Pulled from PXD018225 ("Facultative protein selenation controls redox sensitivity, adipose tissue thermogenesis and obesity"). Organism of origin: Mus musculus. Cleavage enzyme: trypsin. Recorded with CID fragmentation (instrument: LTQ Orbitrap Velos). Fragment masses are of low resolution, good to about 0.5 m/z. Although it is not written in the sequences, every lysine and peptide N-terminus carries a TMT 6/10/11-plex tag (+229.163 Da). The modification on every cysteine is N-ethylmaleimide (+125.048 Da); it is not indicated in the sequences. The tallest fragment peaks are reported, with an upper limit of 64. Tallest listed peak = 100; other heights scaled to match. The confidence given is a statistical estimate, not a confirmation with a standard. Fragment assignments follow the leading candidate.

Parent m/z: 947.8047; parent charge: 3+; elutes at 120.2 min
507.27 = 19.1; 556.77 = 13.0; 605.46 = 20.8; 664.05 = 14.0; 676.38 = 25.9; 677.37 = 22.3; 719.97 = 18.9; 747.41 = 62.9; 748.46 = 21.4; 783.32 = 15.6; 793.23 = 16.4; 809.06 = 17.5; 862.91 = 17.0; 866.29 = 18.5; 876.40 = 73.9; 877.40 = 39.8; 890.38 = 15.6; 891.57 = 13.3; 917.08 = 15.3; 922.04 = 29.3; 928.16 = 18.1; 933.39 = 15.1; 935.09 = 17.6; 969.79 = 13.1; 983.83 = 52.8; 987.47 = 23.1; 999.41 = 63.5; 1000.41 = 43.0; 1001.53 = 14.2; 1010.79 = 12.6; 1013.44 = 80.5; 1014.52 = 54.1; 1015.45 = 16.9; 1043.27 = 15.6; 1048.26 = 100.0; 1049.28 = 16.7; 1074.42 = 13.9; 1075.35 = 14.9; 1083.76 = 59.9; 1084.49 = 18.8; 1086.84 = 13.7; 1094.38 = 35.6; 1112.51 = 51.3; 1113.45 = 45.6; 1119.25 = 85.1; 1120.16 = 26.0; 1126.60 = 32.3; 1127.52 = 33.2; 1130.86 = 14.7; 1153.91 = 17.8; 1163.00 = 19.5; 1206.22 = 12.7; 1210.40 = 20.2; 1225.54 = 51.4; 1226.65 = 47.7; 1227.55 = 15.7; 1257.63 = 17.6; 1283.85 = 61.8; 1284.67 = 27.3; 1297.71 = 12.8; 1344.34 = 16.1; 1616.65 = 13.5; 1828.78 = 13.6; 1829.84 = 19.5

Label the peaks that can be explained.
507.27 = y9 2+; 556.77 = b7 2+; 664.05 = b9 2+; 676.38 = y6; 747.41 = y7; 748.46 = y7 isotope; 783.32 = b4; 793.23 = b11 2+; 809.06 = y14 2+; 866.29 = b5-H2O; 876.40 = y8; 877.40 = y8 isotope; 922.04 = y16 2+; 983.83 = b14 2+; 999.41 = b6; 1000.41 = b6 isotope; 1013.44 = y9; 1014.52 = y9 isotope; 1048.26 = b15 2+; 1083.76 = b16 2+; 1084.49 = a7; 1086.84 = y19 2+; 1112.51 = b7; 1113.45 = b7 isotope; 1119.25 = b17 2+; 1126.60 = y10; 1163.00 = b18 2+; 1225.54 = b8; 1226.65 = b8 isotope; 1257.63 = y11; 1283.85 = b20 2+; 1616.65 = y14; 1828.78 = b13

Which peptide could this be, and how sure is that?
EFYNTDIITEEMLHEAASLETR, very strong

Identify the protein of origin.
Exonuclease 3'-5' domain-containing protein 2 (Exd2, Q8VEG4), residues 558 to 579.

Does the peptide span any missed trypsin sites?
None were missed.

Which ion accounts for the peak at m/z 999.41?
m/z 999.41 = b6; the first 6 residues (EFYNTD), charge 1+.

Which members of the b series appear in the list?
b4, b6, b7, b8, b9, b11, b13, b14, b15, b16, b17, b18 and b20.